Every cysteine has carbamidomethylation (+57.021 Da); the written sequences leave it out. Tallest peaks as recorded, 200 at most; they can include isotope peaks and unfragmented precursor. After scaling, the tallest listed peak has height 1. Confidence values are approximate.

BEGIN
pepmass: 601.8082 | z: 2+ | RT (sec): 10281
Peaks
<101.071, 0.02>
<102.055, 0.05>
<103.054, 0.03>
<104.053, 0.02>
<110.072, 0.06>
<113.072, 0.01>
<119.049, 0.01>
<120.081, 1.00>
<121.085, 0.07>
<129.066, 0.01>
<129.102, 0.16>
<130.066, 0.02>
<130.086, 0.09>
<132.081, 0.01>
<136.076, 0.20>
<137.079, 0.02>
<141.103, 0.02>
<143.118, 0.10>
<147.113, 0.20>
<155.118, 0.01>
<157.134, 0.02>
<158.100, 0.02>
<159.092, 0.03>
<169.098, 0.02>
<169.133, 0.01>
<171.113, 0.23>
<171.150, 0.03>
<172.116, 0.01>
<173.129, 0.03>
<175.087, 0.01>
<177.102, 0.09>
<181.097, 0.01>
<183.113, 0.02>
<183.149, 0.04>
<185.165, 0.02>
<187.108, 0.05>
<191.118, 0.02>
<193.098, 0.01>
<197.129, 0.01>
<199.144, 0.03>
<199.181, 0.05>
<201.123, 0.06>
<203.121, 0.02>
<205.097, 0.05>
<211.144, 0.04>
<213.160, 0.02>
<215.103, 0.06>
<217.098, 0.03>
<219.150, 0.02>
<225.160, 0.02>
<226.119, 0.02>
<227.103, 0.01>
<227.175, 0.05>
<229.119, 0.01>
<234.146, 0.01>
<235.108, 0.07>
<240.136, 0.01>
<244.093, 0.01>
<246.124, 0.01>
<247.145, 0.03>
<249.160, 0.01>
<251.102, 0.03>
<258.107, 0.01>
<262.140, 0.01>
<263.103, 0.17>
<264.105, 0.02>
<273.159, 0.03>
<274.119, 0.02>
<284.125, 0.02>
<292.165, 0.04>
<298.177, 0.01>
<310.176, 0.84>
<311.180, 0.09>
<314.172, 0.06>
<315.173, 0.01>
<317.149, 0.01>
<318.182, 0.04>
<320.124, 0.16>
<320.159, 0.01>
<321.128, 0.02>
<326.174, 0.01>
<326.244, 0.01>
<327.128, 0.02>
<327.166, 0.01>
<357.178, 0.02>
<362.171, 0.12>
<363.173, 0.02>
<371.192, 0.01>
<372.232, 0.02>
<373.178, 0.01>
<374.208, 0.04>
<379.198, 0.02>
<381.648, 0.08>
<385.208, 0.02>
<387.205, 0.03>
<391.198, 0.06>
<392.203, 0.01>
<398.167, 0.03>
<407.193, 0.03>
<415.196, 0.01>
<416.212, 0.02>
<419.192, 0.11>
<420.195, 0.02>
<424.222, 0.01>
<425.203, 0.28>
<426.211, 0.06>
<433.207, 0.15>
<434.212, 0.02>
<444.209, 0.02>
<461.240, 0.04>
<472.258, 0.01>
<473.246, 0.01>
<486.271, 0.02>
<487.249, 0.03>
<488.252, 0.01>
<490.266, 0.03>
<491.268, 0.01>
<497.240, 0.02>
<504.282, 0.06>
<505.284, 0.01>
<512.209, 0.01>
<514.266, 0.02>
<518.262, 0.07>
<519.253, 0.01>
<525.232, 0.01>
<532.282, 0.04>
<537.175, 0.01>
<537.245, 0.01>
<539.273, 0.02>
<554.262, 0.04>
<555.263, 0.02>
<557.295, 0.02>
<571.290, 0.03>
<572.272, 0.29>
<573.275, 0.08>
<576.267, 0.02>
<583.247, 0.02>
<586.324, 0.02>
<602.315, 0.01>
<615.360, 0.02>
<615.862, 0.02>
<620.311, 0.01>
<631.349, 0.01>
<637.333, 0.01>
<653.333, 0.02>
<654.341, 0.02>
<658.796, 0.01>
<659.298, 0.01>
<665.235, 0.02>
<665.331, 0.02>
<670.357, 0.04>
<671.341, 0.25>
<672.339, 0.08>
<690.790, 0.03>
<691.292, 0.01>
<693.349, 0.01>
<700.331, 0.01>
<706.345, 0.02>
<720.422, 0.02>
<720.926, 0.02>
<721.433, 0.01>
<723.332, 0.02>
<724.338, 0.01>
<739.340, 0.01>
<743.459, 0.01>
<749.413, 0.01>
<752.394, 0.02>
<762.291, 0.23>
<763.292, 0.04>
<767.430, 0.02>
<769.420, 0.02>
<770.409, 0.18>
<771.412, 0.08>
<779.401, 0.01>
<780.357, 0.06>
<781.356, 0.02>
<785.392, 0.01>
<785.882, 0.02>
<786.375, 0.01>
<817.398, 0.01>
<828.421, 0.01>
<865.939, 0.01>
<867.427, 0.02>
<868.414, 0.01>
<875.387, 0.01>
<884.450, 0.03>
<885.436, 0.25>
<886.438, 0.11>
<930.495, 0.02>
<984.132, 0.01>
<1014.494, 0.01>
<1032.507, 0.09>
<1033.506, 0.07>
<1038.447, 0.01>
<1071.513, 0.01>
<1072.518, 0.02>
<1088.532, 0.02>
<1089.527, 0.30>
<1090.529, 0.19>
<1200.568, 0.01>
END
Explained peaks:
y1+ +K	147.113
y2+ +Y	310.176
y3+ +N[Deamidated]	425.203
y4+ +F	572.272
y5+ +V	671.341
y6+ +V	770.409
y7+ +D	885.436
y8+ +F	1032.507
y9+ +G	1089.527
b2+ +LG	171.113
b3+ +F	318.182
b4+ +D	433.207
b5+ +V	532.282
b6+ +V	631.349
y1-H2O+	129.102
y1-NH3+	130.086
y2-H2O+	292.165
y3-H2O+	407.193
y4-H2O+	554.262
y7-H2O+	867.427
y7-NH3+	868.414
y8-H2O+	1014.494
y9-H2O+	1071.513
b4-H2O+	415.196
b5-H2O+	514.266
a2+	143.118
a5+	504.282
internal VV-CO	171.150
internal GF-CO	177.102
internal DV-CO	187.108
internal VV	199.144
internal GF	205.097
internal DV	215.103
internal VF-CO	219.150
internal FD-CO	235.108
internal VF	247.145
internal FD	263.103
internal DVV	314.172
internal GFD	320.124
internal FDV	362.171
internal GFDV	419.192
internal FDVV	461.240
internal VFN[Deamidated]Y	525.232
immonium F	120.081
immonium Y	136.076
immonium F M+1	121.085
immonium Y M+1	137.079
b2+ M+1	172.116
internal FD M+1	264.105
y2+ M+1	311.180
internal DVV M+1	315.173
internal GFD M+1	321.128
internal FDV M+1	363.173
internal GFDV M+1	420.195
y3+ M+1	426.211
b4+ M+1	434.212
a5+ M+1	505.284
y4-H2O+ M+1	555.263
y4+ M+1	573.275
y5+ M+1	672.339
y6+ M+1	771.412
y7+ M+1	886.438
y8+ M+1	1033.506
y9+ M+1	1090.529
Best hit: LGFDVVFN[Deamidated]YK (99%)
Mods: deamidation on N8
Theoretical neutral mass: 1201.6019 Da
Share of listed intensity explained: 72%
Cleavages seen: 9 of 9
From protein: Prostaglandin reductase 1 (PTGR1, Q14914)
Position in protein: 185-194
Protein's organism: Homo sapiens
Measured neutral mass: 1201.602 Da
Order taken from the database: none

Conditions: Sample source (organism): Homo sapiens. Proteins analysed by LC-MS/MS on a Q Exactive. The sample: method: Q Exactive, LC-MS/MS. Enzyme: trypsin. These are HCD spectra.